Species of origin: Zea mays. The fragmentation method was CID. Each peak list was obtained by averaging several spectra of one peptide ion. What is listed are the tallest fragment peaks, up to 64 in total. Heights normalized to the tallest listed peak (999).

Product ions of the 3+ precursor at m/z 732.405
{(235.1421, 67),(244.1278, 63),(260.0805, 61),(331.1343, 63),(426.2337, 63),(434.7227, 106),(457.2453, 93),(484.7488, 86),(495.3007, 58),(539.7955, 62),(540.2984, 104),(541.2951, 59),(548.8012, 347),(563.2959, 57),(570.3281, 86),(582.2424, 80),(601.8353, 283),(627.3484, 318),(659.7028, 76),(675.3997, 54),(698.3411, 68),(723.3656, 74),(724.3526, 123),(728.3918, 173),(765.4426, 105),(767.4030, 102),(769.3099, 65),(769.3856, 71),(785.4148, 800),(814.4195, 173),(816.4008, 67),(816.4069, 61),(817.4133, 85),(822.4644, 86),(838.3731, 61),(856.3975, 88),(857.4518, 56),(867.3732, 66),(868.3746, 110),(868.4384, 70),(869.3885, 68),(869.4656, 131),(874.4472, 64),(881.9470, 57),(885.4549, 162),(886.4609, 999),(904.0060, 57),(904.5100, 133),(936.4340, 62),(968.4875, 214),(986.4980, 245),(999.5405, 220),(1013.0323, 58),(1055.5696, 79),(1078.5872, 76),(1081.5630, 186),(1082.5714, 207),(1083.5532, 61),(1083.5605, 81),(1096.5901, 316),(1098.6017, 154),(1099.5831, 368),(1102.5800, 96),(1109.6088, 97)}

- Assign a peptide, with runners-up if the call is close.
  AVFM[Oxidation]VHLATIPITGTGINPAR 99%

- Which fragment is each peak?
  457.2453 is y4, 484.7488 is b9-H2O²⁺, 539.7955 is y11-H2O²⁺, 541.2951 is b10-H2O²⁺, 548.8012 is y11²⁺, 570.3281 is y5, 627.3484 is y6, 728.3918 is y7, 767.4030 is y8-H2O, 785.4148 is y8, 814.4195 is b7, 857.4518 is a8, 885.4549 is b8, 886.4609 is y9, 968.4875 is b9-H2O, 986.4980 is b9, 999.5405 is y10, 1013.0323 is y19²⁺, 1078.5872 is y11-H2O, 1081.5630 is b10-H2O, 1082.5714 is b10-H2O iso1, 1083.5605 is b10-H2O iso2, 1096.5901 is y11, 1099.5831 is b10

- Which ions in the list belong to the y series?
  y4, y5, y6, y7, y8, y9, y10, y11 and y19.

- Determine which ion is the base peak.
  The ion observed at m/z 886.4609 is y9. It represents the last 9 residues (TGTGINPAR), charge 1+.

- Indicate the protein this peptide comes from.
  Aquaporin PIP2-3 (PIP2-3, Q9ATM7), residues 216 to 236; number of other genes with the same peptide: 3.

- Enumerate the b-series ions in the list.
  b7, b8, b9 and b10.